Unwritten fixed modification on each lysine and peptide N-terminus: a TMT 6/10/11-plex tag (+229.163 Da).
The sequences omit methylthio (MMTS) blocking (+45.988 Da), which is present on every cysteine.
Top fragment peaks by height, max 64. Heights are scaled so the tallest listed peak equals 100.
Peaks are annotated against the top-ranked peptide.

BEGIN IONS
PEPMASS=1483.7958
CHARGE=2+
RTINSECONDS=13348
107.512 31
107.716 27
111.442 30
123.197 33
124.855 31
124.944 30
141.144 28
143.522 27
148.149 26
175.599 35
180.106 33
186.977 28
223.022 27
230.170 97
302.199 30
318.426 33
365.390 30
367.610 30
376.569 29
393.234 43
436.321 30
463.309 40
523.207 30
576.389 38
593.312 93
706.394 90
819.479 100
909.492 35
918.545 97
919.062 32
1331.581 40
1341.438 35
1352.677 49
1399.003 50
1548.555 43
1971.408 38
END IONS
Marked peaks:
230.170  whole tag
393.234  b1
463.309  y2
576.389  y3
593.312  b3
706.394  b4
819.479  b5
918.545  b6
1352.677  y9
Best hit: YAELLVAQGVVNQPEYEEEISK
Probability correct: 0.90
Error: +2.7 ppm; Matched intensity: 43%; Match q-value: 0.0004; Source protein: 2-oxoglutarate dehydrogenase complex component E1 (OGDH, G1SHI9); Residues: 534-555; Order not fixed by the main ion series: A2-E3, A7-Q13, P14-E19, S21-K22

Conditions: The sample material stems from Oryctolagus cuniculus. enzyme=trypsin. Note that the data were acquired on Q Exactive with HCD fragmentation.